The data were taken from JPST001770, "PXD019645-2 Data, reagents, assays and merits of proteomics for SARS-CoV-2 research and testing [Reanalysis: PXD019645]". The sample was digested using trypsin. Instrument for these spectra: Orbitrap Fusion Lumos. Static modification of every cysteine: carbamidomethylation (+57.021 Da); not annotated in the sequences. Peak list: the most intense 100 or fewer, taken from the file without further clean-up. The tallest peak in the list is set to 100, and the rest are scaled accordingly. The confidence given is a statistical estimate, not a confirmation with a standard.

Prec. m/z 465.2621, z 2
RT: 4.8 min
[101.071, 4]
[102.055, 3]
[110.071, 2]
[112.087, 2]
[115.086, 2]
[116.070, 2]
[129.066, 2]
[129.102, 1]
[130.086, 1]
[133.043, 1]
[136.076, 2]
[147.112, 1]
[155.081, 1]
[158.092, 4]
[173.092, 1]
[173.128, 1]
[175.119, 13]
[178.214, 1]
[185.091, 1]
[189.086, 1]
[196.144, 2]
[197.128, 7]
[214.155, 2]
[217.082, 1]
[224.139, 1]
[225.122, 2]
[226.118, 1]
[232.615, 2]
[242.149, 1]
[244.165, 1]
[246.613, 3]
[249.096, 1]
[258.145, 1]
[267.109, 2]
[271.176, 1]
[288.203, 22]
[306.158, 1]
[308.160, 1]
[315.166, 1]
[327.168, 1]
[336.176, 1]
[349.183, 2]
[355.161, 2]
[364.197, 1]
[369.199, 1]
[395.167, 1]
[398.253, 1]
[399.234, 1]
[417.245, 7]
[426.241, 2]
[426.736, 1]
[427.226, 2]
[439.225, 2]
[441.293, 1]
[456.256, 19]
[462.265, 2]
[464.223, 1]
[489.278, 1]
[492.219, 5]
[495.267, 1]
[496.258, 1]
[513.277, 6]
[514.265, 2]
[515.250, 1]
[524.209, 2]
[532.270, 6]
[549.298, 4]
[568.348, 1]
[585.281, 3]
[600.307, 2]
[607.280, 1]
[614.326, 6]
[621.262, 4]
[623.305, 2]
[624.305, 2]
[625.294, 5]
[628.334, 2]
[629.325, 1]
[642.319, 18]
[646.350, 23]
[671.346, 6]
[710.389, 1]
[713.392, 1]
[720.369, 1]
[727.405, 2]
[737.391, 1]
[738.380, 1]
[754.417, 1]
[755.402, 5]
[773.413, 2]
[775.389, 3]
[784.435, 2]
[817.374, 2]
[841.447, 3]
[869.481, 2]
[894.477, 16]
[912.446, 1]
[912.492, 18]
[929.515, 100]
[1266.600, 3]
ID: QLRDELR (99%)
PTMs: none
Formula: C38H68N14O13
Error: +0.7 ppm
Share of listed intensity explained: 60%
Bonds covered: 5 of 6
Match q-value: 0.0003
Ion assignments:
929.515	precursor
288.203	y2
456.256	precursor-18^2+
642.319	b5
175.119	y1
417.245	y3
614.326	a5
671.346	y5-17
513.277	b4
532.270	y4
755.402	b6
625.294	b5-17
158.092	y1-17
101.071	a1
102.055	imm. E
214.155	a2
225.122	b2-17
784.435	y6-17
112.087	imm. R-17
514.265	y4-18
727.405	a6
738.380	b6-17
495.267	b4-18
271.176	y2-17
336.176	y5-17^2+
399.234	y3-18
737.391	b6-18
224.139	b2-18
398.253	b3
369.199	b6-18^2+
515.250	y4-17
242.149	b2